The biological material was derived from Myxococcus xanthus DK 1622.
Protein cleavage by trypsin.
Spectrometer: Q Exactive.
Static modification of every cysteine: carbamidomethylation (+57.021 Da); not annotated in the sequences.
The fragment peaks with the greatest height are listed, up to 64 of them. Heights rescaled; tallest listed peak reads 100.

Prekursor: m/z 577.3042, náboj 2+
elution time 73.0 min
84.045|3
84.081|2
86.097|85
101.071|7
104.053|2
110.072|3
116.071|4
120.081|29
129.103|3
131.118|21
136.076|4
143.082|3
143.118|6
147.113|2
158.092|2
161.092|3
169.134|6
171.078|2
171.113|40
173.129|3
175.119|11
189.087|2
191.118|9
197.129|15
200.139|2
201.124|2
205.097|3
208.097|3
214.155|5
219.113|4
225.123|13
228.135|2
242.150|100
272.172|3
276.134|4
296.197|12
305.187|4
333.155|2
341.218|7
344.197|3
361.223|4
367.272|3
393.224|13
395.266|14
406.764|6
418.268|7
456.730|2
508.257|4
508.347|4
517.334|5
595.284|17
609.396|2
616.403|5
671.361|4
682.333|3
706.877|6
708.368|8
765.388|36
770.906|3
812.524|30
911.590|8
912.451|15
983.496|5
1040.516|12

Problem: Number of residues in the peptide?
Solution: Number of residues: 11.

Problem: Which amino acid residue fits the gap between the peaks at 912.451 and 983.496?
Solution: The residue matching the gap of 71.045 is alanine (A), residue mass 71.037.

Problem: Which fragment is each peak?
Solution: {"y1": 175.12, "y3": 393.22, "y4": 508.26, "y5": 595.28, "y6": 708.37, "y7": 765.39, "y8": 912.45, "y8++": 456.73, "y9": 983.50, "y10": 1040.52, "b2": 171.11, "b3": 242.15, "y1-NH3": 158.09, "a2": 143.12, "a3": 214.16, "LS-CO internal": 173.13, "AF-CO internal": 191.12, "LS internal": 201.12, "FG internal": 205.10, "AF internal": 219.11, "GAF internal": 276.13, "GAFG internal": 333.16, "imm(L/I)": 86.10, "imm(F)": 120.08}

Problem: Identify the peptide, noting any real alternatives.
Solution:
  LGAFGLSDAFR (very high)
Another precursor seems to contribute: LQVPVVVLTGK [z=2] - y1 147.11, b3 341.22, y4 418.27, y5 517.33, y6 616.40, y8 812.52, y9 911.59